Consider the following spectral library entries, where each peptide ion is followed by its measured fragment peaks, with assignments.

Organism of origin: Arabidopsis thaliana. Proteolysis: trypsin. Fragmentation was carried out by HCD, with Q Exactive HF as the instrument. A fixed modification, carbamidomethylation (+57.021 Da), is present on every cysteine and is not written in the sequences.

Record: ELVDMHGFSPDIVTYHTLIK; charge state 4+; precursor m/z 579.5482
110.072	132	imm. H
120.081	58	imm. F
129.066	35	?
129.102	76	y1-H2O
130.086	94	y1-NH3
136.076	92	imm. Y
141.065	36	?
147.113	136	y1
185.165	58	int(LV-CO)
197.128	324	?
201.123	66	int(VT)
213.087	168	int(PD)
213.160	42	int(LV)
215.102	38	int(VD)
215.139	225	a2
225.123	70	b2-H2O
243.135	50	b2
260.196	49	y2
268.886	236	?
269.106	58	int(MH)
286.896	45	?
296.197	88	?
300.119	35	int(SPD)
302.095	41	?
310.897	50	?
316.112	48	?
324.192	41	b3-H2O
326.170	69	int(PDI)
326.927	32	?
334.895	44	?
352.907	999	?
370.917	67	?
373.210	46	?
384.131	58	int(DMH)
433.916	83	y11^3+
438.252	103	y7^2+
439.217	37	b4-H2O
474.329	83	y4
487.788	70	y8^2+
504.217	39	?
544.328	46	y9^2+
560.230	68	?
576.639	30	y15^3+
611.387	124	y5
616.308	43	?
650.371	83	y11^2+
658.663	56	y17^3+
675.252	65	?
691.687	32	y18^3+
729.391	46	y19^3+
730.410	55	?
764.336	41	b7-H2O
772.304	36	?
774.314	48	?
774.451	118	y6
795.931	39	y14^2+
875.499	327	y7
887.337	127	?
888.328	54	?
974.565	154	y8
986.405	95	?
998.445	30	b9-H2O
1000.424	88	?
1099.475	65	?
Probability: 99%

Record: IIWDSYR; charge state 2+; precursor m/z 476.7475
104.679	27	?
120.081	234	?
129.102	34	?
136.076	507	imm. Y
159.092	142	imm. W
159.275	22	?
175.119	138	y1
199.181	636	a2
201.123	144	?
202.127	150	?
204.136	23	?
206.551	22	?
212.927	23	?
227.176	105	b2
229.118	39	?
230.120	42	?
235.144	268	?
245.175	27	?
247.129	35	?
263.139	83	?
275.975	120	?
277.974	41	?
302.087	171	?
303.179	30	?
355.153	44	y5-NH3^2+
418.203	31	?
425.215	270	y3
540.241	160	y4
590.345	26	?
690.356	278	?
726.321	999	y5
839.404	121	y6
Probability: 99%

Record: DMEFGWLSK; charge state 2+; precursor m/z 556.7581
102.055	120	imm. E
110.072	223	?
120.081	289	imm. F
129.102	75	y1-H2O
130.087	57	y1-NH3
136.075	126	?
147.113	87	y1
159.091	102	imm. W
171.076	791	?
175.120	82	?
185.868	50	?
187.072	59	?
199.071	61	?
199.181	67	?
219.080	999	a2
234.146	281	y2
247.075	403	b2
301.111	55	?
301.938	177	?
301.979	400	?
304.745	59	?
347.227	240	y3
376.119	88	b3
391.177	71	int(FGW)
496.507	59	?
590.327	283	y5
737.402	471	y6
866.444	363	y7
Probability: 99%